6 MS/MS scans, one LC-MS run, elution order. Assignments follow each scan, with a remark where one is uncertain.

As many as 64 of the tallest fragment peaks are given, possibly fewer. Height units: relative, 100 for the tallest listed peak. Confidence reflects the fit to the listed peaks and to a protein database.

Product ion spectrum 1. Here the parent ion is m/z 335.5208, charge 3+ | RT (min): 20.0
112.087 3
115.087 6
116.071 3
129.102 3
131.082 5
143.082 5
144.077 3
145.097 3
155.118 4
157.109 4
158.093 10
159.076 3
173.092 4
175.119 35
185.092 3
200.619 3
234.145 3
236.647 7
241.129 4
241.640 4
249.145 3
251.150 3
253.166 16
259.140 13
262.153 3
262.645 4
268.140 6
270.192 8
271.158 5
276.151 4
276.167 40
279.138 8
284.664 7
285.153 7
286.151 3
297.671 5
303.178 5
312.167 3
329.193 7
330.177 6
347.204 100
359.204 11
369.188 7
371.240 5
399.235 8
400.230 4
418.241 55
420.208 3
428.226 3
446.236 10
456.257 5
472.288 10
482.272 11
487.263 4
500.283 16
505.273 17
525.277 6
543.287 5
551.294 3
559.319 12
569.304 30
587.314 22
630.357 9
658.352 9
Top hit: RTIESAATR
Reliability: possible, 45%
Not ruled out: RTISEAATR (unlikely, 25%)
Assignments (best match): immonium R-17 (112.087), internal AA-28 (115.087), internal SA-28 (131.082), internal AA (143.082), internal AT-28 (145.097), y1-18 (157.109), y1-17 (158.093), internal SA (159.076), internal AT (173.092), y1 (175.119), y4-18(2+) (200.619), b2-17 (241.129), b4-18(2+) (241.640), y2-17 (259.140), y2 (276.167), b5-18(2+) (285.153), y3-18 (329.193), y3-17 (330.177), y3 (347.204), b3 (371.240), y4-18 (400.230), y4 (418.241), a4 (472.288), b4-18 (482.272), y5-18 (487.263), b4 (500.283), y5 (505.273), a5 (559.319), b5-18 (569.304), b5 (587.314), a6 (630.357), b6 (658.352)

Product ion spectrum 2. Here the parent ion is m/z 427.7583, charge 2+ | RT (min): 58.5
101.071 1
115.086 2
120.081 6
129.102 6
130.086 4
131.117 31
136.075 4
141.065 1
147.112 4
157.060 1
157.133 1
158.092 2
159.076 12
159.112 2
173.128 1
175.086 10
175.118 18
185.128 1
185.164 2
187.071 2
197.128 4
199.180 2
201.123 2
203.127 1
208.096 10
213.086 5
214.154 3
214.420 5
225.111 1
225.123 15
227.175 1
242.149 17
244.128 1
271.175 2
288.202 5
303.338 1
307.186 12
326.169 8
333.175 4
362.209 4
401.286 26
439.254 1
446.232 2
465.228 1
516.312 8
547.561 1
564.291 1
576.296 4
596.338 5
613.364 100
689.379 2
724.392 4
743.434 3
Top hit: LQPDIIR
Reliability: probable, 90%
Elemental formula: C38H67N11O11
Precursor error: -0.1 ppm
Share of listed intensity explained: 64%
Assignments: immonium Q (101.071), y1-17 (158.092), y1 (175.118), internal II-28 (199.180), internal PD (213.086), a2 (214.154), b2-17 (225.123), internal II (227.175), b2 (242.149), y2-17 (271.175), y2 (288.202), y5(2+) (307.186), internal PDI (326.169), y6-18(2+) (362.209), y3 (401.286), internal PDII (439.254), y4 (516.312), y5-17 (596.338), y5 (613.364), y6-17 (724.392)

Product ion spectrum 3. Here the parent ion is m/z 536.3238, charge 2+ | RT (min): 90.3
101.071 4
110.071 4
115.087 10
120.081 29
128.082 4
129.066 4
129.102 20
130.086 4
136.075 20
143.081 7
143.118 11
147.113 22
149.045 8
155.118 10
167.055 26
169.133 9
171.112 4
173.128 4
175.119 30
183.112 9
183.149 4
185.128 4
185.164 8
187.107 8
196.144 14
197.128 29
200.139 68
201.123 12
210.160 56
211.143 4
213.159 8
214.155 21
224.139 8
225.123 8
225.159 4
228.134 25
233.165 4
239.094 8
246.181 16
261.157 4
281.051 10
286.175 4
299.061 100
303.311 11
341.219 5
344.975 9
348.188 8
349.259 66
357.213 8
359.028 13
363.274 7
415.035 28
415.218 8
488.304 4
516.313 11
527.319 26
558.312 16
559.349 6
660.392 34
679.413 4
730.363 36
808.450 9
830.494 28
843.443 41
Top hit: QLGLTALEVK
Reliability: probable, 95%
Elemental formula: C48H86N12O15
Precursor error: -0.5 ppm
Share of listed intensity explained: 21%
Assignments: a1 (101.071), y1-18 (129.102), y1-17 (130.086), y1 (147.113), a2 (214.155), b2-18 (224.139), b2-17 (225.123), y2 (246.181), y3-18 (357.213), y4 (488.304), precursor-18(2+) (527.319), y5 (559.349), y6 (660.392), b7-18 (679.413), b8-18 (808.450), y8 (830.494)
Likely interfering peptide: NILGDVFHR (2+, m/z 535.79): y1 (175.119), b2 (228.134), b3 (341.219), y4 (558.312), y6 (730.363), y7 (843.443)

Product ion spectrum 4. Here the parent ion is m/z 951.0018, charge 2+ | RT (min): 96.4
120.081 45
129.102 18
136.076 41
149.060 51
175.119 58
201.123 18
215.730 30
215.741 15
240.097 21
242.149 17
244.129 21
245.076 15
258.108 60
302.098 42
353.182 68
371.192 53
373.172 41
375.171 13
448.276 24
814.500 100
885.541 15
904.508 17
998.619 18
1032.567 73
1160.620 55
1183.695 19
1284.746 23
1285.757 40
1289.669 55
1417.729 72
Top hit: EQLLQEQGATTLTEALR
Reliability: confident, 99%
Elemental formula: C80H137N23O30
Precursor error: -0.6 ppm
Share of listed intensity explained: 48%
Assignments: y1 (175.119), b2-18 (240.097), internal QL (242.149), b2 (258.108), b3-18 (353.182), b3 (371.192), y8 (904.508), y10 (1032.567), y11 (1160.620), y12 (1289.669), y13 (1417.729)

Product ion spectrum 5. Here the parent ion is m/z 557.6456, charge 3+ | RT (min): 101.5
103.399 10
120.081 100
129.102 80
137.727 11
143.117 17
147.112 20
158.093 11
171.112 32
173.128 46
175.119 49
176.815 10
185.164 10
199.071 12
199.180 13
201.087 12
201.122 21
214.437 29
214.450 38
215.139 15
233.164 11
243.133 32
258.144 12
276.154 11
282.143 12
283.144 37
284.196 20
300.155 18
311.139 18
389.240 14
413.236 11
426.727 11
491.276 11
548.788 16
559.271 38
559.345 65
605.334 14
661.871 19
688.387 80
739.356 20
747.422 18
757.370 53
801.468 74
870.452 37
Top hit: VKDTDPTILEAVLEK
Reliability: confident, 99%
Elemental formula: C74H127N17O26
Precursor error: +0.7 ppm
Share of listed intensity explained: 50%
Assignments: y1-18 (129.102), y1 (147.112), y2-18 (258.144), y2 (276.154), internal EAV-18 (282.143), internal AVL (284.196), internal EAV (300.155), y3 (389.240), internal LEAV (413.236), b8-18(2+) (426.727), b5 (559.271), y5 (559.345), y11-18(2+) (605.334), y6 (688.387), b7-18 (739.356), b7 (757.370), y7 (801.468), b8 (870.452)

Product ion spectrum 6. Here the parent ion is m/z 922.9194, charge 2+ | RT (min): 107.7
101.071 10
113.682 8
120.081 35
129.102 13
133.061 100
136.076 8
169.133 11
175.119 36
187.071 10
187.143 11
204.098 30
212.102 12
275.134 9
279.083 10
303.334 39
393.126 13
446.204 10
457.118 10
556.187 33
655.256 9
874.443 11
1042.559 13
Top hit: not identified

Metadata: The protease here was trypsin. Tandem mass spectra were obtained on Q Exactive HF.